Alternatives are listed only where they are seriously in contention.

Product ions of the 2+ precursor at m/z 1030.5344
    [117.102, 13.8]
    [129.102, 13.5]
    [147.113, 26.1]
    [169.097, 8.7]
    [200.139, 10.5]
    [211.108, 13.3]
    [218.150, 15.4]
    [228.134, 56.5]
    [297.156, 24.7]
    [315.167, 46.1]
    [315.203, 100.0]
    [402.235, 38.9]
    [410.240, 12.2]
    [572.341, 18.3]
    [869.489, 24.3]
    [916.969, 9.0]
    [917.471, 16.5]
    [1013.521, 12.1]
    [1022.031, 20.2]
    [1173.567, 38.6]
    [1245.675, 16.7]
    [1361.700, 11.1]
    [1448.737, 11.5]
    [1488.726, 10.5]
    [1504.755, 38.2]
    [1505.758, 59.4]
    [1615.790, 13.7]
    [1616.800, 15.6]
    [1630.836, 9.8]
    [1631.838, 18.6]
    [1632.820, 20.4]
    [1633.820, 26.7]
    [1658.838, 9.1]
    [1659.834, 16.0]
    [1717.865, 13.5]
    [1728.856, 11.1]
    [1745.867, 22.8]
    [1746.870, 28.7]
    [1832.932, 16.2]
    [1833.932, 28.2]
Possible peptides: {"VQSLQGSDM[+15.9949]ARWLGLSPAK": 0.99}
Chemical formula: C89H146N26O28S | Error: +1.1 ppm | Intensity explained: 84% | Cleavages seen: 10 of 18 | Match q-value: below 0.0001 | Observed mass: 2059.054 Da | Residues the ladder does not order: V1-Q2, G6-D8, M9-L13, G14-L15
Assignments:
    [117.102, 13.8] <unknown>
    [129.102, 13.5] <y1-H2O>
    [147.113, 26.1] <y1>
    [169.097, 8.7] <PA internal>
    [200.139, 10.5] <a2>
    [211.108, 13.3] <b2-NH3>
    [218.150, 15.4] <y2>
    [228.134, 56.5] <b2>
    [297.156, 24.7] <b3-H2O>
    [315.167, 46.1] <b3>
    [315.203, 100.0] <y3>
    [402.235, 38.9] <y4>
    [410.240, 12.2] <b4-H2O>
    [572.341, 18.3] <y6>
    [869.489, 24.3] <unknown>
    [916.969, 9.0] <y17 2+>
    [917.471, 16.5] <y17 2+ M+1>
    [1013.521, 12.1] <unknown>
    [1022.031, 20.2] <unknown>
    [1173.567, 38.6] <unknown>
    [1245.675, 16.7] <y11>
    [1361.700, 11.1] <unknown>
    [1448.737, 11.5] <unknown>
    [1488.726, 10.5] <b13>
    [1504.755, 38.2] <y14>
    [1505.758, 59.4] <y14 M+1>
    [1615.790, 13.7] <y15-NH3>
    [1616.800, 15.6] <y15-NH3 M+1>
    [1630.836, 9.8] <a15>
    [1631.838, 18.6] <a15 M+1>
    [1632.820, 20.4] <y15>
    [1633.820, 26.7] <y15 M+1>
    [1658.838, 9.1] <b15>
    [1659.834, 16.0] <b15 M+1>
    [1717.865, 13.5] <a16>
    [1728.856, 11.1] <unknown>
    [1745.867, 22.8] <b16>
    [1746.870, 28.7] <b16 M+1>
    [1832.932, 16.2] <y17>
    [1833.932, 28.2] <y17 M+1>

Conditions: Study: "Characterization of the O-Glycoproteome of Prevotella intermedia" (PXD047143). Taxonomy: Prevotella intermedia ATCC 25611 = DSM 20706. Experimental condition: strain: ATCC 25611. The digestion used trypsin. Mass spectrometer used: Orbitrap Fusion Lumos.